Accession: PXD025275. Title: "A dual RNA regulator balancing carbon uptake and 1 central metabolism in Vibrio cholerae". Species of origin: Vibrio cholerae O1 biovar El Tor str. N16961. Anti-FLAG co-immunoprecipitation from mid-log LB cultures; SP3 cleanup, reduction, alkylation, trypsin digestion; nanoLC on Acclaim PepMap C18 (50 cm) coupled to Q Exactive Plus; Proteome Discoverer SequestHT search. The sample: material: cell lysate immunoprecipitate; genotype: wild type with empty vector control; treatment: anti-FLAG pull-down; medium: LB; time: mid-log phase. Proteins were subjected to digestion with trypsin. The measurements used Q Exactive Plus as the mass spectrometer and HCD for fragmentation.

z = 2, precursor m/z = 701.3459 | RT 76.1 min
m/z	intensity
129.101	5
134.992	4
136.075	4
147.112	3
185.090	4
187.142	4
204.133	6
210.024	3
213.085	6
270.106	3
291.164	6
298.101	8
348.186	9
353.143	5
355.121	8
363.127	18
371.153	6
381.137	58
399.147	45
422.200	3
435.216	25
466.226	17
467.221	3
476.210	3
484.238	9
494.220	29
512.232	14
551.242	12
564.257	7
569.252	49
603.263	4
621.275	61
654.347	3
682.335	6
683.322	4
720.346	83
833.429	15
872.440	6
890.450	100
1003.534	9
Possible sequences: {"(pyro)-QGETLGIVGESGSGK": "99%"}
Elemental formula: C58H96N16O24
Theoretical neutral mass: 1400.6783 Da
Interpreted peaks:
| m/z | ion |
|---|---|
| 147.112 | y1 +K |
| 204.133 | y2 +G |
| 291.164 | y3 +S |
| 348.186 | y4 +G |
| 435.216 | y5 +S |
| 564.257 | y6 +E |
| 621.275 | y7 +G |
| 720.346 | y8 +V |
| 833.429 | y9 +I |
| 890.450 | y10 +G |
| 1003.534 | y11 +L |
| 298.101 | b3 +(pyro)-QGE |
| 399.147 | b4 +T |
| 512.232 | b5 +L |
| 569.252 | b6 +G |
| 682.335 | b7 +I |
| 129.101 | y1-H2O |
| 603.263 | y7-H2O |
| 872.440 | y10-H2O |
| 381.137 | b4-H2O |
| 494.220 | b5-H2O |
| 551.242 | b6-H2O |
| 270.106 | a3 |
| 371.153 | a4 |
| 484.238 | a5 |